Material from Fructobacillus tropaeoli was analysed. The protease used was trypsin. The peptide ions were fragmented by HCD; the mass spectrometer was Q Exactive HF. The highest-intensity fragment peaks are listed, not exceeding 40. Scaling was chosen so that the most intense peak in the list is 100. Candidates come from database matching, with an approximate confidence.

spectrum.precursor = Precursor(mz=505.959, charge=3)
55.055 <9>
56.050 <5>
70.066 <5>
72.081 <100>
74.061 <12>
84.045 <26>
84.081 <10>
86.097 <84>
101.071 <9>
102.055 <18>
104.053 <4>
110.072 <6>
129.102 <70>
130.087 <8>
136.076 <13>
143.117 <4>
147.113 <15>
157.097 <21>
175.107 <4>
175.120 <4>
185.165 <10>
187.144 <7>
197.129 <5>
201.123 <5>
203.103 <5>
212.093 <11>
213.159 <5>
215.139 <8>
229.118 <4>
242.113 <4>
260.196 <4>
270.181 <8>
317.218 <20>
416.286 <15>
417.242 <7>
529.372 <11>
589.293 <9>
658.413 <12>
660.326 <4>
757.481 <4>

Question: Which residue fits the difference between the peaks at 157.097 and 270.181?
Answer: Measured gap 113.084 versus residue mass 113.084: a match to leucine or isoleucine (L/I).

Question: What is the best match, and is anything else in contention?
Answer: GVLTTGTEVEIVGLK - 99%

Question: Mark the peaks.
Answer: {"72.081": "V immonium", "74.061": "y1(2+)", "84.045": "E-H2O immonium", "84.081": "K-NH3 immonium", "86.097": "L/I immonium", "102.055": "E immonium", "129.102": "a2", "130.087": "y1-NH3", "147.113": "y1", "157.097": "b2", "175.107": "internal-TT-CO", "185.165": "internal-VL-CO", "187.144": "internal-LT-CO", "197.129": "internal-LT-H2O", "201.123": "internal-EV-CO", "203.103": "internal-TT", "213.159": "internal-VL", "215.139": "internal-LT", "229.118": "internal-EV", "260.196": "y2", "270.181": "b3", "317.218": "y3", "416.286": "y4", "529.372": "y5", "658.413": "y6", "757.481": "y7"}

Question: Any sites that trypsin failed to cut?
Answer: None.